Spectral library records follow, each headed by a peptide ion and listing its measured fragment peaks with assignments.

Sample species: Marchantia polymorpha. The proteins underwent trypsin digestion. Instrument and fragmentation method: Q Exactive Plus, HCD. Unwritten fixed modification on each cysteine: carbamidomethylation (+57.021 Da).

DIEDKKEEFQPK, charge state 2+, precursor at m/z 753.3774
120.081 23 immonium F
129.102 233 y1-H2O
140.288 24
147.112 74 y1
201.123 439 a2
208.107 19
222.174 18
226.118 40 QP internal
226.154 152 y2-H2O
229.118 223 b2
244.127 65 DK internal
244.165 999 y2
354.212 50 y3-H2O
355.156 24
355.196 38 y3-NH3
358.159 37 b3
365.190 29 b6++
372.223 46 y3
373.169 39 EDK internal
473.188 95 b4
475.028 19
508.775 25 y8-NH3++
517.288 227 y8++
519.288 85 y4
574.799 180 y9++
576.281 51
601.277 28 b5
630.315 131 y5-H2O
631.800 31 b10++
639.319 233 y10++
648.336 57 y5
662.318 25
680.321 20 b11++
680.827 25 b11++ iso1
682.359 22
695.863 218 y11++
700.860 26
729.375 68 b6
735.851 21
744.368 161 precursor-H2O++
744.863 342 precursor-NH3++
777.376 149 y6
790.403 25
858.417 36 b7
888.399 21
905.467 287 y7
987.456 82 b8
999.439 19
1000.461 20
1016.467 28
1033.566 85 y8
1034.493 46
1065.865 20
1134.536 78 b9
1147.555 24
1148.596 98 y9
1149.585 28
1151.561 24
1178.737 19
1234.588 32 a10
1244.570 45 b10-H2O
1245.555 61 b10-NH3
1262.585 347 b10
1277.634 100 y10
Posterior probability: 0.99

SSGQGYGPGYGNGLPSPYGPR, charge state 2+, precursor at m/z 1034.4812
101.198 36
114.941 38
114.948 74
115.496 34
118.719 39
118.908 38
136.076 69 immonium Y
141.006 42
170.659 38
171.144 40
175.120 69 y1
186.088 63 GQ internal
211.249 33
266.587 34
267.431 39
272.173 60 y2
329.193 168 y3
348.622 36
360.150 38 b4
400.140 44 b5-NH3
473.392 33
476.179 36
517.201 34
535.213 50
546.224 49
562.224 57 b6-H2O
580.237 70 b6
589.307 239 y5
619.251 64 b7-H2O
676.335 50 y6
682.442 42
699.306 38
716.356 165 y14++
740.862 57
744.863 151 y15++
773.394 999 y7
776.405 49
810.736 37
862.479 99
926.390 40
936.386 55 b10-H2O
943.506 216 y9
954.400 49 b10
975.494 47
1005.889 37
1025.476 162 precursor-H2O++
1057.542 64 y10
1067.656 59
1093.500 67
1094.488 53
1114.565 411 y11
1115.555 92
1125.453 53 b12
1277.593 107
1295.563 49 b14
1334.675 48 y13
1369.161 40
1415.710 37
1431.706 388 y14
1472.711 43
1488.720 515 y15
1651.760 63 y16
1668.414 41
1708.806 78 y17
Posterior probability: 0.99

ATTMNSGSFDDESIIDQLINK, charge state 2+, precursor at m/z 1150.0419
104.053 69 immonium M
120.081 74 immonium F
129.102 263 y1-H2O
130.086 83 y1-NH3
136.075 64
138.055 75
147.113 247 y1
157.096 71
202.081 96 NS internal
205.100 88 TM-CO internal
214.798 55
226.118 139
228.135 63 IN internal
233.095 150 TM internal
238.119 150
244.128 134 y2-NH3
246.090 105 MN internal
256.128 690 b3-H2O
261.155 999 y2
274.139 274 b3
329.182 127
347.137 170 TMN internal
357.175 135 IDQ internal
374.239 537 y3
387.167 120 b4-H2O
405.182 94 b4
456.187 60
458.176 55
470.257 71 IIDQ internal
487.319 338 y4
501.210 72 b5-H2O
503.210 70
519.218 111 b5
571.212 73
588.241 103 b6-H2O
589.227 95 b6-NH3
598.353 118 y5-NH3
606.253 159 b6
615.383 428 y5
628.230 75
715.275 97
730.407 956 y6
732.306 121 b8-H2O
843.487 660 y7
911.519 63
912.013 105
947.950 77 y17++
956.572 171 y8
1022.452 63
1043.609 410 y9
1132.518 76
1141.031 84 precursor-H2O++
1172.631 196 y10
1260.667 104
1287.681 274 y11
1402.704 517 y12
1549.757 434 y13
1636.802 266 y14
1693.827 458 y15
1694.797 162
1780.835 420 y16
1877.889 76 y17-NH3
1894.889 255 y17
1896.563 71
Posterior probability: 0.99